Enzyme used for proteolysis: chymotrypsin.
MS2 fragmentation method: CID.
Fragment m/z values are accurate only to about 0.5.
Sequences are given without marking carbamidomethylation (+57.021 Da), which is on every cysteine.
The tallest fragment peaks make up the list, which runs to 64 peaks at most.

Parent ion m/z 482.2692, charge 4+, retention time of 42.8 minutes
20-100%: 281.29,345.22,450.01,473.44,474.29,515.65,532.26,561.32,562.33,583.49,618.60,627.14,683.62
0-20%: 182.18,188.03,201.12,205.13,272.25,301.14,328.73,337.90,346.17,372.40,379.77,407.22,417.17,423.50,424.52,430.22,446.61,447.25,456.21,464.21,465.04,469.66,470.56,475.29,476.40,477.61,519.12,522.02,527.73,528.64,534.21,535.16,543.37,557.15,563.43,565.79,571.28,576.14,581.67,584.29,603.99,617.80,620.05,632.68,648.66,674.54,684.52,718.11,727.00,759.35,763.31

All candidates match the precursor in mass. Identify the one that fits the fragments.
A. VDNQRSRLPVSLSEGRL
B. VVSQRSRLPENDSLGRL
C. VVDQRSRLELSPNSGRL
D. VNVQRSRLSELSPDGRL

A, sequence VDNQRSRLPVSLSEGRL. b and y ions matched in the spectrum: 15 for A, 8 for B, 5 for C and 8 for D.

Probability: 99%
Fragment ions:
281.29 y5²⁺
301.14 a3
337.90 y6²⁺
345.22 y3
456.21 y4-H2O or b12³⁺
474.29 y4
475.29 y4 isotope
543.37 y5-H2O
561.32 y5
562.33 y5 isotope
583.49 b10²⁺
617.80 b11-H2O²⁺
627.14 b11²⁺
683.62 b12²⁺
718.11 b13-H2O²⁺